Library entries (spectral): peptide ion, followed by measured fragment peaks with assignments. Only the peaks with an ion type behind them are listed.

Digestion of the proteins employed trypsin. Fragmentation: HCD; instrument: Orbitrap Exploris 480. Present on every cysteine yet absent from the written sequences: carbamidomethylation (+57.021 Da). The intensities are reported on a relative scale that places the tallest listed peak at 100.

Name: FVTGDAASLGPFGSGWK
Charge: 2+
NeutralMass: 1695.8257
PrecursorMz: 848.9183
mz: [120.081,147.113,219.149,247.143,274.104,348.190,534.265,778.391,835.410,948.501,1035.525,1106.561,1177.602,1292.604,1349.656,1450.686]
h: [62,20,86,48,20,15,19,39,100,37,80,59,29,15,29,54]
annotation: ["imm F","y1","a2","b2","internal-TGD","b3","y5","y7","y8","y9","y10","y11","y12","y13","y14","y15"]
Est. probability: 0.99

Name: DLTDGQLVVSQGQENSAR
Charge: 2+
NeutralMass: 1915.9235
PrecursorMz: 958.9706
mz: [175.119,186.087,201.124,217.081,229.118,246.155,299.171,301.114,330.165,333.189,402.162,414.198,445.189,447.231,502.210,576.268,630.271,704.329,715.357,725.340,743.357,761.352,824.409,825.401,842.424,872.382,889.411,976.444,1058.479,1075.512,1157.554,1174.579,1287.661,1415.715,1472.741,1587.755,1588.750]
h: [7,4,9,3,13,4,3,6,6,6,8,7,3,7,3,6,18,4,4,9,29,31,9,7,23,5,17,99,5,100,3,57,33,4,8,4,4]
annotation: ["y1","internal-GQ","a2","internal-TD","b2","y2","internal-GQL","internal-DGQ","b3","y3","internal-TDGQ","internal-DGQL","b4","y4","b5","y5","b6","y6","a7","b7-H2O","b7","y7","b8-H2O","b8-NH3","b8","y8-NH3","y8","y9","y10-NH3","y10","y11-NH3","y11","y12","y13","y14","y15","y15 M+1"]
Est. probability: 0.99

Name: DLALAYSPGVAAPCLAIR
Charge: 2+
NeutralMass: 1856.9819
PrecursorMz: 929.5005
mz: [136.076,157.133,175.119,185.128,201.123,229.118,251.102,254.149,256.165,288.203,298.212,300.155,322.139,325.187,359.239,369.250,385.246,396.226,413.239,435.224,456.281,466.267,484.276,562.814,619.340,647.339,706.378,716.360,729.407,734.371,800.444,871.480,970.546,1027.571,1124.622,1211.656,1374.720,1445.758,1558.848]
h: [6,2,5,6,6,14,2,2,4,2,3,47,2,2,2,2,3,2,21,2,6,2,23,3,3,9,3,4,21,9,12,23,4,7,100,49,33,16,2]
annotation: ["imm Y","internal-LA-CO","y1","internal-LA","a2","b2","internal-YS","internal-PGV","internal-ALA","y2","internal-LAL","b3","internal-AYS","internal-PGVA","y3","internal-LALA","a4","internal-PGVAA","b4","internal-LAYS","a5","b5-H2O","b5","y11++","a6","b6","a7","b7-H2O","y6","b7","y7","y8","y9","y10","y11","y12","y13","y14","y15"]
Est. probability: 0.99

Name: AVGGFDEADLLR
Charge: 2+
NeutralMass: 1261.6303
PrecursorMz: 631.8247
mz: [102.055,120.081,143.118,171.113,175.119,228.134,262.118,285.156,288.203,401.287,516.314,587.351,716.394,831.423,978.491,1035.516,1092.533]
h: [3,28,89,35,13,8,5,3,9,10,8,17,21,42,13,14,100]
annotation: ["imm E","imm F","a2","b2","y1","b3","internal-GGF","b4","y2","y3","y4","y5","y6","y7","y8","y9","y10"]
Est. probability: 0.99